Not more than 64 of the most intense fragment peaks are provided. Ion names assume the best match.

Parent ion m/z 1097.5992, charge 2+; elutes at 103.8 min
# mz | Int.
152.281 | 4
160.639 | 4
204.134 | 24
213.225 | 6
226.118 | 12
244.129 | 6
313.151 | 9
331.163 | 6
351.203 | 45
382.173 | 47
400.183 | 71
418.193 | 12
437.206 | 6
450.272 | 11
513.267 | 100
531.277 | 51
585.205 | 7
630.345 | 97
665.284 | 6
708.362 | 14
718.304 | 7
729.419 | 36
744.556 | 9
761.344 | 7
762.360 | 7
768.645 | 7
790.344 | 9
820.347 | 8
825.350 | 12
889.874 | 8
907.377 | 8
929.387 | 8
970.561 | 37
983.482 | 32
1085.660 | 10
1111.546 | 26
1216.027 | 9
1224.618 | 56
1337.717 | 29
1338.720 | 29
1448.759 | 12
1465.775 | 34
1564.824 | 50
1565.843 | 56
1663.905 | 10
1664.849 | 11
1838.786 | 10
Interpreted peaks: y2 +GK = 204.13; y3 +F = 351.20; y4 +V = 450.27; y6 +EE = 708.36; y8 +FQ = 983.48; y9 +Q = 1111.55; y10 +L = 1224.62; y11 +L = 1337.72; y12 +Q = 1465.78; y13 +V = 1564.82; y14 +V = 1663.91; b2 +(+43.01)-SL = 244.13; b3 +S = 331.16; b4 +S = 418.19; b5 +L = 531.28; b6 +V = 630.35; b7 +V = 729.42; b9 +QL = 970.56; y12-NH3 = 1448.76; b2-H2O = 226.12; b3-H2O = 313.15; b4-H2O = 400.18; b5-H2O = 513.27; y11 M+1 = 1338.72
Interpretation: (+43.01)-SLSSLVVQLLQFQEEVFGK [strong]
Molecular formula: C100H160N24O31 | Precursor mass error: +7.2 ppm | Explained intensity: 75% | Cleavages seen: 14 of 18 | Protein match: SWI/SNF complex subunit SMARCC2 (SMARCC2, Q8TAQ2) | Taxon: Homo sapiens | Residues whose order the peaks leave open: S1-L2, F12-Q13, G18-K19

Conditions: Sample from Homo sapiens. Conditions of this sample: strain: U2OS; treatment: hydroxyurea; time: 24 h; extract: His10-SUMO-2 conjugate purification (denaturing). Enzymatic digestion was performed using trypsin. Spectra were acquired by HCD fragmentation.